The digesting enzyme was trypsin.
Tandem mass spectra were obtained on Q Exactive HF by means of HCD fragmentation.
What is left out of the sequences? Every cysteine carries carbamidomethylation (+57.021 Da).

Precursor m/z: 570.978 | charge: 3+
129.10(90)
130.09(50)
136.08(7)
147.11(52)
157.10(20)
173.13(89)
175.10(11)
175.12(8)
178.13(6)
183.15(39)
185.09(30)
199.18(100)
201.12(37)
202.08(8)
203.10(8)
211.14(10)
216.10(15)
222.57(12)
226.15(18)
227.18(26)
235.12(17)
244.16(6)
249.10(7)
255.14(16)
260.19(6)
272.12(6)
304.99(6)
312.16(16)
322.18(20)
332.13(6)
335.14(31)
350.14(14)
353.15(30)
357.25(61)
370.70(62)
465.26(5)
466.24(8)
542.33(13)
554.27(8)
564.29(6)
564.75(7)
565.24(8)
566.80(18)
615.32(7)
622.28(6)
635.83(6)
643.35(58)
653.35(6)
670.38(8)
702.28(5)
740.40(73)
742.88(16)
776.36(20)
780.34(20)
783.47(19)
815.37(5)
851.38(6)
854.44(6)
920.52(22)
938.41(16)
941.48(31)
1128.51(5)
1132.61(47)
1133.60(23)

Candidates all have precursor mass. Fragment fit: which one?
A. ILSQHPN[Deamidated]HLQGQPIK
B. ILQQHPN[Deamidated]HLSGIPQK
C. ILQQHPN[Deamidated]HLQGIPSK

Choose A, ILSQHPN[Deamidated]HLQGQPIK. Matching the b and y ions to the spectrum gives 11 for A, 4 for B and 3 for C.

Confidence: good, 95%
Annotated peaks: 129.10: y1-H2O, 130.09: y1-NH3, 147.11: y1, 199.18: a2, 227.18: b2, 260.19: y2, 335.14: int. SQH-H2O, 350.14: int. HPN[Deamidated], 353.15: int. SQH, 357.25: y3, 466.24: int. LSQH, 542.33: y5, 566.80: y10 2+, 653.35: y6-NH3, 670.38: y6, 742.88: y13 2+, 783.47: y7, 920.52: y8, 1132.61: y10